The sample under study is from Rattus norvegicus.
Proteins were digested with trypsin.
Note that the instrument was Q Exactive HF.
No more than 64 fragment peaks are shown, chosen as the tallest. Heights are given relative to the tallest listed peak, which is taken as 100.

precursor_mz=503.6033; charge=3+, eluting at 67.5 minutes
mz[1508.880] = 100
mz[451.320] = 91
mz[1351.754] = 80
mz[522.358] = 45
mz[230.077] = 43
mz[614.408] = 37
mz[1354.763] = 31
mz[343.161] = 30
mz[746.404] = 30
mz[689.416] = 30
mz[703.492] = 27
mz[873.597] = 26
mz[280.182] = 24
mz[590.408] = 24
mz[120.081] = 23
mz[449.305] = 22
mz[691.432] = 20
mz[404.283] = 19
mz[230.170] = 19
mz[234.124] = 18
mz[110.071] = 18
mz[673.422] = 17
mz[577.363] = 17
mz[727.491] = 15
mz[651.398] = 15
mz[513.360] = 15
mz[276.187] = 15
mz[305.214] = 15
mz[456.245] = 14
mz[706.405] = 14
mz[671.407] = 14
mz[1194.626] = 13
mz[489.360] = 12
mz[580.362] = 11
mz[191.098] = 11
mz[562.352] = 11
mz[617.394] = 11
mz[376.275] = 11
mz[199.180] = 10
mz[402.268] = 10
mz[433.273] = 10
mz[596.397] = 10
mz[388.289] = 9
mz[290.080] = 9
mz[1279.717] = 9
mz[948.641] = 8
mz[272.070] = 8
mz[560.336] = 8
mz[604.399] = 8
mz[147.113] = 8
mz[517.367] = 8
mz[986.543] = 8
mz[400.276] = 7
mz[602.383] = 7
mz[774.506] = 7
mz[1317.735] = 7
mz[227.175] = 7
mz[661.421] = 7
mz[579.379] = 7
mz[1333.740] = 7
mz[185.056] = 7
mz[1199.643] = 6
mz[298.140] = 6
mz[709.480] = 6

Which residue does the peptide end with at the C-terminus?
K, lysine.

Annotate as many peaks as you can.
* 451.320 = y1
* 522.358 = y2
* 651.398 = y3
* 1279.717 = y8
* 230.077 = b2
* 343.161 = b3
* 456.245 = b4
* 305.214 = cleaved tag

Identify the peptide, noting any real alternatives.
1. DNILIEC[+57.0215]EAK[+304.2071], 99%